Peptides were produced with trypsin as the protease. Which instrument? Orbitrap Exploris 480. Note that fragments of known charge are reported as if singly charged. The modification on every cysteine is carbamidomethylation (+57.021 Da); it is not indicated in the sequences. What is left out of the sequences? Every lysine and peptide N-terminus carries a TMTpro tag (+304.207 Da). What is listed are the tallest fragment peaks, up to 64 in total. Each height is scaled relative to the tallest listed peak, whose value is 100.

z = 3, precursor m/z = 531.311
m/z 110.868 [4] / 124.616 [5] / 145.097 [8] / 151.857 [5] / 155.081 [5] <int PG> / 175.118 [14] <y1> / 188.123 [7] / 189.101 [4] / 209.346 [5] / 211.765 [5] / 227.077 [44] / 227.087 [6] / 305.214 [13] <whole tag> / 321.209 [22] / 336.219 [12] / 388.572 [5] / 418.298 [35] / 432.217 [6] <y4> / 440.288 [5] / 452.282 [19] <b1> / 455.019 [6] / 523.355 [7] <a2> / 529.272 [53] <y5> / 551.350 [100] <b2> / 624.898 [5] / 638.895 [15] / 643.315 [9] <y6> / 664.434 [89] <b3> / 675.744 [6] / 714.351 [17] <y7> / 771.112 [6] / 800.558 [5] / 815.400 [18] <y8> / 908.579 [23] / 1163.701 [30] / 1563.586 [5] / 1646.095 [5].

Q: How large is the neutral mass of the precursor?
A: 1590.911 Da, where the mass equals 3 times (m/z − 1.00728).

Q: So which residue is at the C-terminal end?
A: Arginine, symbol R.

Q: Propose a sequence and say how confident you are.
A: FVLLTANPGAER
Match confidence: confident

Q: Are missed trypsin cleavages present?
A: There are none.

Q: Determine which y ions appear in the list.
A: y1, y4, y5, y6, y7 and y8.

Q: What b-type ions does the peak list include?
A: b1, b2 and b3.